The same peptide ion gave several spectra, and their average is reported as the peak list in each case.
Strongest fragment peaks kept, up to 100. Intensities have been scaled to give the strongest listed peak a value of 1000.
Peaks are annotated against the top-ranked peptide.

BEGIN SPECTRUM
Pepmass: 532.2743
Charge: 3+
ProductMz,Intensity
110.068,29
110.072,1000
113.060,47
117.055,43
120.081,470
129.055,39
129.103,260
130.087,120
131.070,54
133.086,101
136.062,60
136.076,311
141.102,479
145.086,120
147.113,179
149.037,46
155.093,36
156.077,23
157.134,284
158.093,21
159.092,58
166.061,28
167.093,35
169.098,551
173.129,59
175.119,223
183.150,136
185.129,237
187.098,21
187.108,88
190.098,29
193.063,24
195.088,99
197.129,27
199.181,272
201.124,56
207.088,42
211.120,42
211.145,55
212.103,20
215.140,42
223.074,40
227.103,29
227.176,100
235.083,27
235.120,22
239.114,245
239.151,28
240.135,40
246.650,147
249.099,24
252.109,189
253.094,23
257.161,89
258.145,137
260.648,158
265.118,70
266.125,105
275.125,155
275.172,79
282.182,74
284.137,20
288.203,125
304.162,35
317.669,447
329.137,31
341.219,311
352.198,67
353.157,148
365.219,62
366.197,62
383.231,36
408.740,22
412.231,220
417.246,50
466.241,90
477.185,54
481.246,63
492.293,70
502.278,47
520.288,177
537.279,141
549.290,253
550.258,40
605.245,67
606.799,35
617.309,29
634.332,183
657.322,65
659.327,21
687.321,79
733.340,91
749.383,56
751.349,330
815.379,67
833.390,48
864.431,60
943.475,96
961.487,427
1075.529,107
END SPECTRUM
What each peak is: {"y1 +K": 147.113, "y2 +Q": 275.172, "y3 +H": 412.231, "y4 +H": 549.290, "y6 +SD": 751.349, "y7 +L": 864.431, "y8 +P": 961.487, "y8++": 481.246, "y9 +N": 1075.529, "y10++ +H": 606.799, "y11++ +T": 657.322, "y13++ +AI": 749.383, "b2 +PA": 169.098, "b3 +I": 282.182, "b4 +T": 383.231, "b5 +H": 520.288, "b5++": 260.648, "b6 +N": 634.332, "b6++": 317.669, "b7++ +P": 366.197, "y1-H2O": 129.103, "y1-NH3": 130.087, "y2-H2O": 257.161, "y2-NH3": 258.145, "y6-H2O": 733.340, "y8-H2O": 943.475, "b4-H2O": 365.219, "b5-H2O": 502.278, "b6-NH3": 617.309, "a2": 141.102, "a5": 492.293, "int AI-CO": 157.134, "int LS-CO": 173.129, "int PL-CO": 183.150, "int AI": 185.129, "int IT-H2O": 197.129, "int LS": 201.124, "int TH-CO": 211.120, "int PL": 211.145, "int NP": 212.103, "int IT": 215.140, "int TH": 239.114, "int HN": 252.109, "int DH": 253.094, "int HQ": 266.125, "int HH": 275.125, "int ITH": 352.198, "int THN": 353.157, "int ITHN": 466.241, "int SDHH": 477.185, "int PLSDH": 550.258, "int PLSDHH": 687.321, "immonium H": 110.072}
Putative IDs:
  PAITHNPLSDHHQK (prob. 0.99)
PTMs: none
Chemical formula: C69H107N23O21
Calculated monoisotopic mass: 1593.8012 Da
Matched intensity: 68%
Bonds covered: 12 of 13
From protein: Glucose-6-phosphate isomerase (pgi, P0A6T1)
Order not shown by the fragments: S9-D10

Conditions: Organism(s): Escherichia coli. The fragments were produced by HCD.